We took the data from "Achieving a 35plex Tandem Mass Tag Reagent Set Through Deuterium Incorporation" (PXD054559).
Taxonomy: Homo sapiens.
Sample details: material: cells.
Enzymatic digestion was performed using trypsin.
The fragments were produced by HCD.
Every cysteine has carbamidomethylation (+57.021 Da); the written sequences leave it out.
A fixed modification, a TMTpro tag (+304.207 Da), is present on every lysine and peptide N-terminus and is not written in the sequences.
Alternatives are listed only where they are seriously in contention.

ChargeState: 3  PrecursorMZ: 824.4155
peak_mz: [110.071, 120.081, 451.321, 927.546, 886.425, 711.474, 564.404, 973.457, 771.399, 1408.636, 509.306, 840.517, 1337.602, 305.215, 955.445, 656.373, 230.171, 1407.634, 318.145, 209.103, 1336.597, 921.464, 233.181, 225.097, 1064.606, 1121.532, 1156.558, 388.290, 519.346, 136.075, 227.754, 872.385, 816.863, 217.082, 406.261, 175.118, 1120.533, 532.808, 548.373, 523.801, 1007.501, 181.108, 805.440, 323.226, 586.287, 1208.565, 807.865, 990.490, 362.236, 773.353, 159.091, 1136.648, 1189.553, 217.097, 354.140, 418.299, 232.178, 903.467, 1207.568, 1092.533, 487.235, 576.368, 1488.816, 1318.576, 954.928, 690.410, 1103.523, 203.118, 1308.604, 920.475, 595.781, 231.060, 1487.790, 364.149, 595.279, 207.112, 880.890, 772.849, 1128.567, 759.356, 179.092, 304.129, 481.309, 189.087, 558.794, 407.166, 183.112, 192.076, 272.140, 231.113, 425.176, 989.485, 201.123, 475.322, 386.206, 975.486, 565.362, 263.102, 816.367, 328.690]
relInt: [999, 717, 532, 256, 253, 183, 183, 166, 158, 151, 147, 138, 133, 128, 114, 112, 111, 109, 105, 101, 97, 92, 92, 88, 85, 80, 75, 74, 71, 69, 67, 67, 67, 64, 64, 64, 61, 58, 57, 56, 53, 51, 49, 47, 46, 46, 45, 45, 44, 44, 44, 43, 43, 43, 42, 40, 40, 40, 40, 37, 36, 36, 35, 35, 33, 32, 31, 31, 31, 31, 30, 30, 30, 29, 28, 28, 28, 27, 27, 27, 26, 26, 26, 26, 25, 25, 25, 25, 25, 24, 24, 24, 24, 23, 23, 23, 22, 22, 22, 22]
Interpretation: GFFDDSFSEAHSEFLK
Estimated confidence: firm
Other candidates: n/a
Modified residues: only the fixed ones
Molecular formula: C102[13C]14H165N21[15N]4O34
Explained intensity: 71%
Protein: Protein disulfide-isomerase A3 (PDIA3, P30101)
Organism: Homo sapiens
Measured neutral mass: 2470.225 Da
Cleavage: one end was not made by the enzyme
Explained peaks: y(1) at 451.32 | y(2) at 564.40 | y(3) at 711.47 | y(4) at 840.52 | y(5) at 927.55 | y(6) at 1064.61 | y(6) 2+ at 532.81 | b(1) at 362.24 | b(2) at 509.31 | b(3) at 656.37 | b(4) at 771.40 | b(5) at 886.43 | b(6) at 973.46 | b(7) at 1120.53 | b(8) at 1207.57 | b(9) at 1336.60 | b(10) at 1407.63 | b(11) 2+ at 772.85 | b(12) 2+ at 816.37 | b(13) 2+ at 880.89 | y(6)-H2O 2+ at 523.80 | b(6)-H2O at 955.45 | b(8)-H2O at 1189.55 | b(9)-H2O at 1318.58 | a(2) at 481.31 | a(7) at 1092.53 | a(9) at 1308.60 | internal-AH-CO at 181.11 | internal-SE-CO at 189.09 | internal-AH at 209.10 | internal-SE at 217.08 | internal-HS at 225.10 | internal-DD at 231.06 | internal-FD at 263.10 | internal-HSE at 354.14 | internal-FSE at 364.15 | internal-SEAH at 425.18 | immonium H at 110.07 | immonium F at 120.08 | intact tag at 305.22 | b(11) 2+ 13C at 773.35 | b(7) 13C at 1121.53 | b(8) 13C at 1208.57 | b(9) 13C at 1337.60 | b(10) 13C at 1408.64